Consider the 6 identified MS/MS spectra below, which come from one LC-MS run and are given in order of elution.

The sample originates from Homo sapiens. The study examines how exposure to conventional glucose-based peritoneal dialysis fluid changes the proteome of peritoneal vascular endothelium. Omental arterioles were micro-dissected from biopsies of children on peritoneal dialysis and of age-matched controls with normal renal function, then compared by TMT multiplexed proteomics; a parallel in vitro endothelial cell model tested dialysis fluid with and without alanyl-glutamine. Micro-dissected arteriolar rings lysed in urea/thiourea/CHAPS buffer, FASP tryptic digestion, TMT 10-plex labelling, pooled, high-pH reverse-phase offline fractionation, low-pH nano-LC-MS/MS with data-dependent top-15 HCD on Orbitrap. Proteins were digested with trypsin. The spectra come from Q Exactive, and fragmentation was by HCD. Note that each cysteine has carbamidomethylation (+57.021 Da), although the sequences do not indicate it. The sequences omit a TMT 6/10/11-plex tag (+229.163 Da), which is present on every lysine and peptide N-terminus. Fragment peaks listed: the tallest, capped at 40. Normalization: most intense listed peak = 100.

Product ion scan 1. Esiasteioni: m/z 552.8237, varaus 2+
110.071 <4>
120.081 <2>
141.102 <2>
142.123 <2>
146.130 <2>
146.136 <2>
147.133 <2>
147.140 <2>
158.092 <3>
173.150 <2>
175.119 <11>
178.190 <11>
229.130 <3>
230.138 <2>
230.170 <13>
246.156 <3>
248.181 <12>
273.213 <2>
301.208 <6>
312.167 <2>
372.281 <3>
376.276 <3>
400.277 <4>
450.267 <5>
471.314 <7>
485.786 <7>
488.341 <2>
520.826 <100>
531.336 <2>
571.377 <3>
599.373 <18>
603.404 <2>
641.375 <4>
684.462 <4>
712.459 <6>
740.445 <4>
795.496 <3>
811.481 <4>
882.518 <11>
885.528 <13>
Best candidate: AVAQLM[Oxidation]AR [confident, 99%]
Formula: C44[13C]4H86N13[15N]O13S | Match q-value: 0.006 | Species: Homo sapiens | Observed mass: 1103.633 Da
What each peak is: 158.09 is y(1)-NH3 | 175.12 is y(1) | 229.13 is y(2)-NH3 | 230.17 is intact tag | 246.16 is y(2) | 273.21 is a(1) | 301.21 is b(1) | 372.28 is a(2) | 400.28 is b(2) | 471.31 is b(3) | 520.83 is precursor-CH4SO++ | 571.38 is a(4) | 599.37 is b(4) | 641.38 is y(6)-CH4SO | 684.46 is a(5) | 712.46 is b(5) | 740.45 is y(7)-CH4SO | 795.50 is b(6)-CH4SO

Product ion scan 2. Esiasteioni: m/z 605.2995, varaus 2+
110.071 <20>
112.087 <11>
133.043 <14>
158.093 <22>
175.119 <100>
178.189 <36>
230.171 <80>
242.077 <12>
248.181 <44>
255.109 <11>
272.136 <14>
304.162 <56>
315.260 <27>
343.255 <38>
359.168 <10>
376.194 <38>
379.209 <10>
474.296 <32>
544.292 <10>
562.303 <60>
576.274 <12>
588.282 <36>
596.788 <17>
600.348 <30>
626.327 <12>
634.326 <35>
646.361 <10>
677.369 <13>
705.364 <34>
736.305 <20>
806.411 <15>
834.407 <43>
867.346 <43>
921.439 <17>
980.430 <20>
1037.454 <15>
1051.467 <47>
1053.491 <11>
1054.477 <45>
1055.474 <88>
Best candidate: LMCAESNR [confident, 99%]
Formula: C45[13C]4H85N14[15N]O16S2 | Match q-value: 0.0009 | Species: Homo sapiens | Observed mass: 1208.584 Da
What each peak is: 112.09 is immonium R-NH3 | 133.04 is immonium C(cam) | 158.09 is y(1)-NH3 | 175.12 is y(1) | 230.17 is intact tag | 272.14 is y(2)-NH3 | 315.26 is a(1) | 343.26 is b(1) | 359.17 is y(3)-NH3 | 376.19 is y(3) | 474.30 is b(2) | 576.27 is y(5) | 596.79 is precursor-NH3++ | 634.33 is b(3) | 677.37 is a(4) | 705.36 is b(4) | 736.31 is y(6) | 806.41 is a(5) | 834.41 is b(5) | 867.35 is y(7) | 921.44 is b(6)

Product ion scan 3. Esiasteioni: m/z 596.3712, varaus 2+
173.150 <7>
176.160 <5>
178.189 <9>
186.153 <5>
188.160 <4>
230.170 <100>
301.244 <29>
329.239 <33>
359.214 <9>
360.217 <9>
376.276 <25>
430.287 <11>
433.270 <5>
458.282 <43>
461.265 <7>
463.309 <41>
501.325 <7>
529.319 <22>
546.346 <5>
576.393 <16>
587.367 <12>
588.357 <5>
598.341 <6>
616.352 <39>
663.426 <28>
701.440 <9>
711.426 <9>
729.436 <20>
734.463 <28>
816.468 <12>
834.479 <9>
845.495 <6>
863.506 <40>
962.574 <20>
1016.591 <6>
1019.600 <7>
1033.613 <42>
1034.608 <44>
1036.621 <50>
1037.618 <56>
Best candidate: VEASISK [confident, 99%]
Formula: C47[13C]8H96N10[15N]2O16 | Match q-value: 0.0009 | Observed mass: 1190.728 Da
What each peak is: 230.17 is intact tag | 301.24 is a(1) | 329.24 is b(1) | 376.28 is y(1) | 430.29 is a(2) | 458.28 is b(2) | 463.31 is y(2) | 501.33 is a(3) | 529.32 is b(3) | 576.39 is y(3) | 587.37 is precursor-H2O++ | 588.36 is a(4) | 598.34 is b(4)-H2O | 616.35 is b(4) | 663.43 is y(4) | 701.44 is a(5) | 711.43 is b(5)-H2O | 729.44 is b(5) | 734.46 is y(5) | 816.47 is b(6) | 845.50 is y(6)-H2O | 863.51 is y(6)

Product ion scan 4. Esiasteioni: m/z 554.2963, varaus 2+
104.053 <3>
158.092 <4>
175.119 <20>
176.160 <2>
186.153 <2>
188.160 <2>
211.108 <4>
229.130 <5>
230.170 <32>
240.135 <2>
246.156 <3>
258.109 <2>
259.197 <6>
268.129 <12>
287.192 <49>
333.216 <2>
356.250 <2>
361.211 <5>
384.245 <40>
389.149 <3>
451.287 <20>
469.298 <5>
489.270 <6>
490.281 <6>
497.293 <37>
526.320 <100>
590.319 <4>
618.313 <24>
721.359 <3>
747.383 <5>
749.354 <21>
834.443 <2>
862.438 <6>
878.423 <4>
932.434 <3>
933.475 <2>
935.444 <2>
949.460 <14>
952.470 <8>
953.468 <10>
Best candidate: MQEMIAR [confident, 99%]
Formula: C43[13C]4H83N12[15N]O13S2 | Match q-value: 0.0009 | Species: Homo sapiens | Observed mass: 1106.578 Da
What each peak is: 104.05 is immonium M | 158.09 is y(1)-NH3 | 175.12 is y(1) | 229.13 is y(2)-NH3 | 230.17 is intact tag | 246.16 is y(2) | 333.22 is a(1) | 361.21 is b(1) | 389.15 is int. QEM | 489.27 is b(2) | 490.28 is y(4) | 590.32 is a(3) | 618.31 is b(3) | 721.36 is a(4) | 747.38 is y(6) | 749.35 is b(4) | 834.44 is a(5) | 862.44 is b(5) | 933.48 is b(6)

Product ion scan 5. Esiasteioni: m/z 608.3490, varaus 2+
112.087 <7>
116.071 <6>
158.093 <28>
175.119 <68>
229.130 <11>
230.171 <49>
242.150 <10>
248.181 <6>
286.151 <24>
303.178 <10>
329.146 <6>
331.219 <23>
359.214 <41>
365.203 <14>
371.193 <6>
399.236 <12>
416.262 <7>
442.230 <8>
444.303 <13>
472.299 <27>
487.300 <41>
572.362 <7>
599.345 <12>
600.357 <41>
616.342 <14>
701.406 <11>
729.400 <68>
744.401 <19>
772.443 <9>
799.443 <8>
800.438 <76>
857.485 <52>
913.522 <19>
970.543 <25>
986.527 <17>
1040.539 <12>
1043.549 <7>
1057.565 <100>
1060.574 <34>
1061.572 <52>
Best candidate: ELQEALGAR [confident, 99%]
Formula: C49[13C]4H91N14[15N]O17 | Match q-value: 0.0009 | Species: Homo sapiens | Observed mass: 1214.683 Da
What each peak is: 112.09 is immonium R-NH3 | 158.09 is y(1)-NH3 | 175.12 is y(1) | 229.13 is y(2)-NH3 | 230.17 is intact tag | 242.15 is int. LQ | 286.15 is y(3)-NH3 | 303.18 is y(3) | 329.15 is int. QEA | 331.22 is a(1) | 359.21 is b(1) | 371.19 is int. LQE | 399.24 is y(4)-NH3 | 416.26 is y(4) | 442.23 is int. LQEA | 444.30 is a(2) | 472.30 is b(2) | 487.30 is y(5) | 572.36 is a(3) | 599.35 is precursor-H2O++ | 600.36 is b(3) | 616.34 is y(6) | 701.41 is a(4) | 729.40 is b(4) | 744.40 is y(7) | 772.44 is a(5) | 800.44 is b(5) | 857.49 is y(8) | 913.52 is b(6) | 970.54 is b(7)

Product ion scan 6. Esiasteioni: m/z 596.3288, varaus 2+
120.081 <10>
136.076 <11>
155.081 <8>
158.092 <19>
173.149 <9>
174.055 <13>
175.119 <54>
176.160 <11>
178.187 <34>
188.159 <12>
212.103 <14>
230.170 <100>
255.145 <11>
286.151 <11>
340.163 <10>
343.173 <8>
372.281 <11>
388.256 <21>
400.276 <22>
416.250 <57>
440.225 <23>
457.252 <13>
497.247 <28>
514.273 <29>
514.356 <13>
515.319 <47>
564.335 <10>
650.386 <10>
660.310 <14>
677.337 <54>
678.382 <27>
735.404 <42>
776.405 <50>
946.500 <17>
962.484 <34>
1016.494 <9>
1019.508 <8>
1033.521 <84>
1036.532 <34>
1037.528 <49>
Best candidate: WVYGPGGAR [confident, 99%]
Formula: C53[13C]4H83N14[15N]O13 | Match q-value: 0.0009 | Species: Homo sapiens | Observed mass: 1190.643 Da
What each peak is: 136.08 is immonium Y | 155.08 is int. GP | 158.09 is y(1)-NH3 | 175.12 is y(1) | 212.10 is int. GPG | 230.17 is intact tag | 286.15 is y(3)-NH3 | 343.17 is y(4)-NH3 | 388.26 is a(1) | 416.25 is b(1) | 440.23 is y(5)-NH3 | 457.25 is y(5) | 497.25 is y(6)-NH3 | 514.27 is y(6) | 515.32 is b(2) | 650.39 is a(3) | 660.31 is y(7)-NH3 | 677.34 is y(7) | 678.38 is b(3) | 735.40 is b(4) | 776.41 is y(8) | 946.50 is b(7)